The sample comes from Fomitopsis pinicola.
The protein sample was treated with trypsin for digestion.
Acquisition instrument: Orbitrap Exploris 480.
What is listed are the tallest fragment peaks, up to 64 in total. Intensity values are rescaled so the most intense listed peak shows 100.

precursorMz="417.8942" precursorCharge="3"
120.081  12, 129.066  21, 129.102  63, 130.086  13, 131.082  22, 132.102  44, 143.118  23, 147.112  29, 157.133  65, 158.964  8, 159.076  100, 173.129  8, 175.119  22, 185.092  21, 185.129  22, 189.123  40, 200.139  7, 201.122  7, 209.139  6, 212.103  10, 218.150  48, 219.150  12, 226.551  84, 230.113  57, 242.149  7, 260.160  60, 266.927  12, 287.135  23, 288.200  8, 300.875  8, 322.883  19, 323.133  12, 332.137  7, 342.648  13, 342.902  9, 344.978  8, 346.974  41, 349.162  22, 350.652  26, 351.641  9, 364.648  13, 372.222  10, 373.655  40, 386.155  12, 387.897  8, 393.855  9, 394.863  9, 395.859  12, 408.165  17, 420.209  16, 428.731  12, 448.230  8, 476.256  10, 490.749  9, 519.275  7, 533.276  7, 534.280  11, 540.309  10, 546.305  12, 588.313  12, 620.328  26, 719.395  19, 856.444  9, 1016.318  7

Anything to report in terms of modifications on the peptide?
No, nothing to report.

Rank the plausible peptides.
IAPNHVSISDAK - near certain, 99%

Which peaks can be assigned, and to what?
mz,ion
129.102,y1-18
130.086,y1-17
147.112,y1
157.133,a2
185.129,b2
200.139,y2-18
201.122,y2-17
218.150,y2
349.162,PNH internal
420.209,y4
428.731,y8^2
448.230,PNHV internal
533.276,b5
534.280,y10^2
620.328,y6
719.395,b7
856.444,y8

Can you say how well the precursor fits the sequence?
Calculated m/z 417.8946 implies an error of -0.9 ppm.

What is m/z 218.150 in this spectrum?
The signal at m/z 218.150 is annotated y2: the last 2 residues (AK), charge 1+.

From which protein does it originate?
Cytochrome P450 (FOMPIDRAFT_1054988, S8EY90, Fomitopsis schrenkii), residues 83 to 94.

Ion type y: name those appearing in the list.
y1, y2, y4, y6, y8 and y10.